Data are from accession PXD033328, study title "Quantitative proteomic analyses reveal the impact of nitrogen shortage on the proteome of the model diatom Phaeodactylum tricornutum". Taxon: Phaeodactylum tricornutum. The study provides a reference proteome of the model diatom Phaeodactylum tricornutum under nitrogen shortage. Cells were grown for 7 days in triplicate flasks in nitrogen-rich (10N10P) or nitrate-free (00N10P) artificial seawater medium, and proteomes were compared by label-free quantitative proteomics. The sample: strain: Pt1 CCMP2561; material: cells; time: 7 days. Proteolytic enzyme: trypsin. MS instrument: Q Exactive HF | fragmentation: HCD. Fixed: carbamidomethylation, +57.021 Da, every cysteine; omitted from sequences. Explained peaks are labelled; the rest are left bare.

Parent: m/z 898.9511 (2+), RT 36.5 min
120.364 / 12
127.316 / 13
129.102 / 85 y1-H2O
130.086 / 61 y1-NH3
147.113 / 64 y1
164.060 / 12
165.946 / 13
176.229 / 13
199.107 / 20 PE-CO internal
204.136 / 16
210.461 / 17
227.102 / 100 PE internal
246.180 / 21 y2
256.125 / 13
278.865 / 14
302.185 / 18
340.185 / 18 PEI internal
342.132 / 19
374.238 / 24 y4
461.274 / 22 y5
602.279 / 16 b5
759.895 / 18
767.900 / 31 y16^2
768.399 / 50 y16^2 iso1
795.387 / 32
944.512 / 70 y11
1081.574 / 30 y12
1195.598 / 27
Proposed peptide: FDPEINHGANAGLSGAVK (prob. 90%)
Modified residues: none
Elemental formula: C78H121N23O26
Mass error: +1.3 ppm
Bond coverage: 8 of 17
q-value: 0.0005
Source protein: Plant heme peroxidase family profile domain-containing protein (PTTT1_LOCUS40768, A0A8J9TAI0)
Position in protein: 92-109
Taxon: Phaeodactylum tricornutum